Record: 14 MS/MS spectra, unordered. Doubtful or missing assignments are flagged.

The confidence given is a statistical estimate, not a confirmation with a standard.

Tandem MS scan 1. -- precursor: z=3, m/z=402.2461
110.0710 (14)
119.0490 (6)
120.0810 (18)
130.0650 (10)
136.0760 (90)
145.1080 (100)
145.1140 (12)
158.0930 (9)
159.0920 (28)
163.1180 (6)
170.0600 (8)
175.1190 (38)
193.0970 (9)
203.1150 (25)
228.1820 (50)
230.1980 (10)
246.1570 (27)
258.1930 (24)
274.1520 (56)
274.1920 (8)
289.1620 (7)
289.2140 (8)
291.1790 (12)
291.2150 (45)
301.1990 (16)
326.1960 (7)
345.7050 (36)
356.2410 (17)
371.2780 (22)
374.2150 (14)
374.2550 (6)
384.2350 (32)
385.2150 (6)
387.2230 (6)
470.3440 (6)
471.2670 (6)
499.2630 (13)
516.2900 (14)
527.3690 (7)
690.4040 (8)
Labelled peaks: no ion series assigned
Sequences that fit: unidentified

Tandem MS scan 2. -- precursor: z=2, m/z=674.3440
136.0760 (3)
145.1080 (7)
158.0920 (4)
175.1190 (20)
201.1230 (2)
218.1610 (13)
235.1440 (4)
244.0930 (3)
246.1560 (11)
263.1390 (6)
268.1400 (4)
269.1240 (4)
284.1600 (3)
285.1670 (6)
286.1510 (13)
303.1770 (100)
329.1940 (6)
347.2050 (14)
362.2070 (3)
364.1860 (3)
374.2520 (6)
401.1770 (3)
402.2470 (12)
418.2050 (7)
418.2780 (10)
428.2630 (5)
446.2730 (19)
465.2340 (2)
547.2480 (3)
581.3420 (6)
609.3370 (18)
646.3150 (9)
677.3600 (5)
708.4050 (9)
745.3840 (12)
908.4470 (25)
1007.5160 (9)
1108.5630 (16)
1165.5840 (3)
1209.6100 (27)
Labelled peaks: no ion series assigned
Sequences that fit: no reliable match

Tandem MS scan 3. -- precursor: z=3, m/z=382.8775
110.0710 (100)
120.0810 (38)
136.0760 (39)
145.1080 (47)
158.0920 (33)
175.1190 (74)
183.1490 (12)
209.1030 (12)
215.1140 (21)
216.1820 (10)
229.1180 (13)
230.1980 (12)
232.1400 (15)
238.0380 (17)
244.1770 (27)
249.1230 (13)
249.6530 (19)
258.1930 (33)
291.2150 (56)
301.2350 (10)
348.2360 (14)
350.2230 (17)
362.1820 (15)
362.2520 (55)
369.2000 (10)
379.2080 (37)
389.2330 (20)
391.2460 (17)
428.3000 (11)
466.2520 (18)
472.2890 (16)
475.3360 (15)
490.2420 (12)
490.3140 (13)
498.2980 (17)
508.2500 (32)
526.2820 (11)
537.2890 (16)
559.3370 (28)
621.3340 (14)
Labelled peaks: 110.0710 = H immonium | 120.0810 = F immonium | 145.1080 = intact tag | 158.0920 = y1-NH3 | 175.1190 = y1 | 215.1140 = y2-NH3 | 230.1980 = a1 | 232.1400 = y2 | 258.1930 = b1 | 362.1820 = y3-NH3 | 379.2080 = y3 | 389.2330 = b2 | 490.2420 = y4-H2O | 498.2980 = a3 | 508.2500 = y4 | 621.3340 = y5
Sequences that fit:
1. [iTRAQ4plex]-LMHLEFGR, probability 0.98
Intensity explained: 52%

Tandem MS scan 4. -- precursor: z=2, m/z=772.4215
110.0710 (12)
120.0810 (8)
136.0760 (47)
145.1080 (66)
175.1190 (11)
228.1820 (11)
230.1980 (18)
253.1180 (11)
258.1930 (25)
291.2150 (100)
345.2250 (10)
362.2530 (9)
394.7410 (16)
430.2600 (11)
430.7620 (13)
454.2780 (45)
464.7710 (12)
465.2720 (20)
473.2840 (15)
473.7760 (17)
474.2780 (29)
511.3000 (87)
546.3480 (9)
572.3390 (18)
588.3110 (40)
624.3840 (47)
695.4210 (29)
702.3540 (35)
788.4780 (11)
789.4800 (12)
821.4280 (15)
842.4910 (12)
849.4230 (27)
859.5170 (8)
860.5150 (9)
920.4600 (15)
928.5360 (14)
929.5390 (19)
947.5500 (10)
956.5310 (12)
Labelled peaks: no ion series assigned
Sequences that fit: unidentified

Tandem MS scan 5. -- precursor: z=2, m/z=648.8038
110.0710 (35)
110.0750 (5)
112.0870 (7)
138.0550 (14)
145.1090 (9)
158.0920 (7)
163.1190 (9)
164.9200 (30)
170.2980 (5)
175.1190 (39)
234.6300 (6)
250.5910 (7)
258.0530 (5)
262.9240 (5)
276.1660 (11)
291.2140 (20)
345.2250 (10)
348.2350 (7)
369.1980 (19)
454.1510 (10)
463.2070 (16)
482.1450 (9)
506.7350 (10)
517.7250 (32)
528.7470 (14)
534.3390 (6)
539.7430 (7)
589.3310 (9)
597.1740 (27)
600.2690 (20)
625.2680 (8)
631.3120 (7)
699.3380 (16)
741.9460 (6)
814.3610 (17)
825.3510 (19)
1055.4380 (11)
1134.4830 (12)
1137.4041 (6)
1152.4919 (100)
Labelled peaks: no ion series assigned
Sequences that fit: no reliable match

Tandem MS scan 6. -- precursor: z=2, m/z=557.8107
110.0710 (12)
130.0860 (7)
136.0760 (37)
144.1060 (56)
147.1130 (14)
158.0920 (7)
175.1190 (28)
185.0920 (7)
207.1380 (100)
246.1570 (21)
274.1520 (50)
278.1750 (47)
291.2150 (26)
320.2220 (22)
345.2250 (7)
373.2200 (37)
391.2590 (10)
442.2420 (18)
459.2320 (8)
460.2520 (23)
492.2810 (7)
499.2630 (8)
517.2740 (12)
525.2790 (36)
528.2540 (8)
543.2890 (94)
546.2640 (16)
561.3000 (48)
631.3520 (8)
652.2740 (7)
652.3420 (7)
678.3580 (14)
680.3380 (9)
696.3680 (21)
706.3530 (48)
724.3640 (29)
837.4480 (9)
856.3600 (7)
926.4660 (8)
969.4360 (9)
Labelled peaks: no ion series assigned
Sequences that fit: none found

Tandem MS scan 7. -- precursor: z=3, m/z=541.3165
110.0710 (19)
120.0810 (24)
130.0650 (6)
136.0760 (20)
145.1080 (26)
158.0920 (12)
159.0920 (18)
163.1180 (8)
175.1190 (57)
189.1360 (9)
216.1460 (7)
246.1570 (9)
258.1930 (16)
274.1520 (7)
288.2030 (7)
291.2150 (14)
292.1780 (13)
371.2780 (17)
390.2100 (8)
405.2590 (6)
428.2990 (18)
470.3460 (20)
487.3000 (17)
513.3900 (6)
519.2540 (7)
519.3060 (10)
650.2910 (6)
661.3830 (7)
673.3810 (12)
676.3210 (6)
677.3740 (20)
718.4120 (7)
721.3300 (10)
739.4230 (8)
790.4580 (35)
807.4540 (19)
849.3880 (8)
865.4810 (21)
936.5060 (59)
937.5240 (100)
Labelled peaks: no ion series assigned
Sequences that fit: no confident match

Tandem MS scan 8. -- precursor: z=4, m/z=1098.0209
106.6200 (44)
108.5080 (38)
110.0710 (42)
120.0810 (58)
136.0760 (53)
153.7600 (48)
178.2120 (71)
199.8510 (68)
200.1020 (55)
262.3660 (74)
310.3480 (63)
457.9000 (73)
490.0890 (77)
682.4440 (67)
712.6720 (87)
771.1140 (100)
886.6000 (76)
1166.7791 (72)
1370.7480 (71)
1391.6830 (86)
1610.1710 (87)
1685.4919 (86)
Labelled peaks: no ion series assigned
Sequences that fit: unknown

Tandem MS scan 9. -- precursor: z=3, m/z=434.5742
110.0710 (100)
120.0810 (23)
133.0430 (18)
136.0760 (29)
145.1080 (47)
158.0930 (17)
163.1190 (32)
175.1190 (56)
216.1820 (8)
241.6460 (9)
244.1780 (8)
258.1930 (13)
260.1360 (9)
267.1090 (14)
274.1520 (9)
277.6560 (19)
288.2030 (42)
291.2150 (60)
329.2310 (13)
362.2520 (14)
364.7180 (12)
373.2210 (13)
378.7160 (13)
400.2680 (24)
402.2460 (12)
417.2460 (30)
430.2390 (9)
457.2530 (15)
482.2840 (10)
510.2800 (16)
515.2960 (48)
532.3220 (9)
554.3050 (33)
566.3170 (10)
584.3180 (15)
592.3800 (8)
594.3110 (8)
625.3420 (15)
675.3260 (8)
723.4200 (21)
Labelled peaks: 110.0710 = H immonium | 145.1080 = intact tag | 274.1520 = b1 | 291.2150 = y1 | 373.2210 = b2 | 402.2460 = y2-NH3 | 482.2840 = a3 | 510.2800 = b3
Sequences that fit:
1. [iTRAQ4plex]-EVHIMEQK[iTRAQ4plex], probability 0.35

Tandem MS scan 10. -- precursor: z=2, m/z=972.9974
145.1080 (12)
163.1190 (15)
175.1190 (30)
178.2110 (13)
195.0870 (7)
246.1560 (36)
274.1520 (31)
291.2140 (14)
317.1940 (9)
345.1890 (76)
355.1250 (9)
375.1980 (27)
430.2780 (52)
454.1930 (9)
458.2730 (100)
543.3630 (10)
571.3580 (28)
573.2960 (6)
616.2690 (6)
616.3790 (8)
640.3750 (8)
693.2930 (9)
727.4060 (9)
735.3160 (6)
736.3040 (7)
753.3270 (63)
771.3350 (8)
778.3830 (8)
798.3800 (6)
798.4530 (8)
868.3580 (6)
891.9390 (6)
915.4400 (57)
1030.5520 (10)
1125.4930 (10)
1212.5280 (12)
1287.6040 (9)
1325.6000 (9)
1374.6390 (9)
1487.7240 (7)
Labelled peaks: no ion series assigned
Sequences that fit: unknown

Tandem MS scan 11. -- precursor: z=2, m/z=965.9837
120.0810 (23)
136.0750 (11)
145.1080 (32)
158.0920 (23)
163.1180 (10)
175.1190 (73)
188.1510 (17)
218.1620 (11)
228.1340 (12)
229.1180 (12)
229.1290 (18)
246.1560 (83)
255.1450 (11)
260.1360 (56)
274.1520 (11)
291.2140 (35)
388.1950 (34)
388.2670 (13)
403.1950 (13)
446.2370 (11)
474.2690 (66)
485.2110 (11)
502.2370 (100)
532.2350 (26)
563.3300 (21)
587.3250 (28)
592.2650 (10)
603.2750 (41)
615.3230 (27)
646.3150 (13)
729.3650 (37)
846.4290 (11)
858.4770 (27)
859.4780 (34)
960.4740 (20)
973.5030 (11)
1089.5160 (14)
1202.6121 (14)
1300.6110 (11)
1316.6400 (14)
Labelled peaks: no ion series assigned
Sequences that fit: unassigned

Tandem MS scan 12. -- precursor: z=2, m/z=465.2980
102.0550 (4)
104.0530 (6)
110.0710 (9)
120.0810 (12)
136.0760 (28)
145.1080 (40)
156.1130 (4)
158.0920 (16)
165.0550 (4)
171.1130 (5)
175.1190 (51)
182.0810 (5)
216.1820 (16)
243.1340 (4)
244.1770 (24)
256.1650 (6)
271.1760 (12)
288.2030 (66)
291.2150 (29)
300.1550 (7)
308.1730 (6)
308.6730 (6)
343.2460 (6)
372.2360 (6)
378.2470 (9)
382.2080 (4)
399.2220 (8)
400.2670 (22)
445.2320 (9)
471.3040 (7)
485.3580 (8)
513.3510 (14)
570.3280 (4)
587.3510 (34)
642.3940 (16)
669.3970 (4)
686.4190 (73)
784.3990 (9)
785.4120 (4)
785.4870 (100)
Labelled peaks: 145.1080 = intact tag | 158.0920 = y1-NH3 | 171.1130 = int VA | 175.1190 = y1 | 216.1820 = a1 | 244.1770 = b1 | 271.1760 = y2-NH3 | 288.2030 = y2 | 300.1550 = int ALD | 343.2460 = b2 | 399.2220 = int VALD | 570.3280 = y5-NH3 | 587.3510 = y5 | 642.3940 = b5 | 669.3970 = y6-NH3 | 686.4190 = y6
Sequences that fit:
1. [iTRAQ4plex]-VVALDLR, probability 0.30

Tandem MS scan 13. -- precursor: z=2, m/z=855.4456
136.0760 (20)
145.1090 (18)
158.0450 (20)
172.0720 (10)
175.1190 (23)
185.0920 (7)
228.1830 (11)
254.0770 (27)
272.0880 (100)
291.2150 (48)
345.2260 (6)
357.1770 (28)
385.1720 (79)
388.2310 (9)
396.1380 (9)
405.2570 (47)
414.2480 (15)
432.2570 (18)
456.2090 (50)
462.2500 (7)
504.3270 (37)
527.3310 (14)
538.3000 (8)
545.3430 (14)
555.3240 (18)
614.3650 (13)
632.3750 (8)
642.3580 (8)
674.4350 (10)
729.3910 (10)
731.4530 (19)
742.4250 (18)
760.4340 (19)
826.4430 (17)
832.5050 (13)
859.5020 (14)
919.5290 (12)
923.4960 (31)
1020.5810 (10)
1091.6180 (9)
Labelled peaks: no ion series assigned
Sequences that fit: unassigned

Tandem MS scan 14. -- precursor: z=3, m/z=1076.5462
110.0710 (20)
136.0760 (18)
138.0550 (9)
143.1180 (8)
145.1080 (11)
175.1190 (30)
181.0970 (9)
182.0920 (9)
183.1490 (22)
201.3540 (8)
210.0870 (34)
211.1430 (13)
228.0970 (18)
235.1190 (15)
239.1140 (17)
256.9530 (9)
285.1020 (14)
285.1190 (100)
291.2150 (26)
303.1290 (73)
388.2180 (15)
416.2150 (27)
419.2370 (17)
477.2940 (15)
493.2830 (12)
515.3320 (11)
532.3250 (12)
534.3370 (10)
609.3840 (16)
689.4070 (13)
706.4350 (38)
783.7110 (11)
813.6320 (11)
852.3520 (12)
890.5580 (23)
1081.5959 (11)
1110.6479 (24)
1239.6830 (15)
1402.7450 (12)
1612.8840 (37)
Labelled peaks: no ion series assigned
Sequences that fit: no reliable match

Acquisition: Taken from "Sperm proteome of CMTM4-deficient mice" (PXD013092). Origin (species): Mus musculus. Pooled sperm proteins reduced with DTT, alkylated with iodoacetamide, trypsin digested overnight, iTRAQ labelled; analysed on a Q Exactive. Conditions of this sample: material: sperm; itraq mix: Cmtm4 knockout and wild type. Proteins were cut into peptides with trypsin. Run on Q Exactive.